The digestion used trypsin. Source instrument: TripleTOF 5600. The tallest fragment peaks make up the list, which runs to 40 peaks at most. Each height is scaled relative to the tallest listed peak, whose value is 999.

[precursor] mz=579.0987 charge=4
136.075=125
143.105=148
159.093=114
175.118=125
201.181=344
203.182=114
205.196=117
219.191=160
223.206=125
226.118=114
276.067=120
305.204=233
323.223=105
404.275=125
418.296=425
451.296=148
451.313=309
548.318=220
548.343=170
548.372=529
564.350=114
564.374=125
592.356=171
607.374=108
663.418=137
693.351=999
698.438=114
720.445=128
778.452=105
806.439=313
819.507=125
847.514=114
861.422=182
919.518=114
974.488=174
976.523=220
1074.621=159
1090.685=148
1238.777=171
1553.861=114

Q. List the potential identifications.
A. {"(+304.21)-LC(+57.02)DLLGVPRPQLVPK(+304.21)": "99%"}

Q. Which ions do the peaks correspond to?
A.
* 451.313 = y1 +K(+304.21)
* 548.372 = y2 +P
* 1238.777 = y8
* 418.296 = b1 +(+304.21)-L
* 693.351 = b3 +C(+57.02)D
* 806.439 = b4 +L
* 919.518 = b5 +L
* 1553.861 = b11
* 592.356 = int PRPQL

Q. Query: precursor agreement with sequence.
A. The calculated m/z equals 579.1039; accordingly, the error equals -8.9 ppm.

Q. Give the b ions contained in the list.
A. b1, b3, b4, b5 and b11.

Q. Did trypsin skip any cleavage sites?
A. No, none.